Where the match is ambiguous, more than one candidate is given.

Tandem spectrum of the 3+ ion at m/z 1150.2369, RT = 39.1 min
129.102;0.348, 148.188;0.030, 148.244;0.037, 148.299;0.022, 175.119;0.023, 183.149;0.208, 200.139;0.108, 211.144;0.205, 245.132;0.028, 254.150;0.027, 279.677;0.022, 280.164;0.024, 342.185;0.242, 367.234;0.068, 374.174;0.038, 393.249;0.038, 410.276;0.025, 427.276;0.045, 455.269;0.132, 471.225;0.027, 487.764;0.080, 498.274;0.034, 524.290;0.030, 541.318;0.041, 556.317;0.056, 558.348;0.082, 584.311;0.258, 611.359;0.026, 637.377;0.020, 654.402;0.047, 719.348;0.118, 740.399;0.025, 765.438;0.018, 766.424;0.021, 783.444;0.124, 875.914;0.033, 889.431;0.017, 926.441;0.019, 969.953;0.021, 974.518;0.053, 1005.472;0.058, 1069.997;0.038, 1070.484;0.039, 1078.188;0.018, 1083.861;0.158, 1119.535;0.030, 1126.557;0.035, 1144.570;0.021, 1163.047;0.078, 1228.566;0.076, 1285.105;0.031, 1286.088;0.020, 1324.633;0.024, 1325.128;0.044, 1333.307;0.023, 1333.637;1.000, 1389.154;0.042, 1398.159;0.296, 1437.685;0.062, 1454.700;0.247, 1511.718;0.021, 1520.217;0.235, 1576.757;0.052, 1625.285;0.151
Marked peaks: 175.12 = y1 +R; 558.35 = y4 +LNR; 279.68 = y4(2+); 974.52 = y8; 487.76 = y8(2+); 1437.69 = y12; 719.35 = y12(2+); 875.91 = y15(2+) +PTD; 926.44 = y16(2+) +T; 969.95 = y17(2+) +S; 1005.47 = y18(2+) +A; 1070.00 = y19(2+) +E; 1119.54 = y20(2+) +V; 1163.05 = y21(2+) +S; 1228.57 = y22(2+) +M; 1285.11 = y23(2+) +I; 1333.64 = y24(2+) +P; 1398.16 = y25(2+) +E; 1454.70 = y26(2+) +L; 1520.22 = y27(2+) +M; 1576.76 = y28(2+) +I; 1625.29 = y29(2+) +P; 1083.86 = y29(3+); 1126.56 = y30(3+) +K; 200.14 = b2 +AK; 410.28 = b4 +PI; 541.32 = b5 +M; 654.40 = b6 +L; 783.44 = b7 +E; 1324.63 = y24-H2O(2+); 1325.13 = y24-NH3(2+); 1389.15 = y25-H2O(2+); 280.16 = b3-NH3; 393.25 = b4-NH3; 524.29 = b5-NH3; 637.38 = b6-NH3; 765.44 = b7-H2O; 766.42 = b7-NH3; 1144.57 = precursor-NH3(3+); 183.15 = int(PI-CO); 211.14 = int(PI); 245.13 = int(IM); 342.19 = int(PIM); 374.17 = int(MLE); 455.27 = int(PIML); 471.23 = int(MLEP); 584.31 = int(PIMLE)
What it could be:
#1 AKPIMLEPIMSVEASTPTDYQGDIMGDLNRR (99%)
Formula: C147H242N40O49S3
Monoisotopic mass: 3447.6836 Da
Mass error: +1.5 ppm
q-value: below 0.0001
Organism: Akkermansia muciniphila
Observed mass: 3447.689 Da
Order not fixed by the main ion series: P17-D19, Y20-D23, I24-D27, L28-R30

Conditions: The biological source of the sample is Akkermansia muciniphila ATCC BAA-835. Recorded for this sample: strain: MucT (ATCC BAA-835); material: cells; medium: basal medium; treatment: vehicle control; time: 21 h. Enzyme used for proteolysis: trypsin. Measured on Orbitrap Exploris 480 (HCD).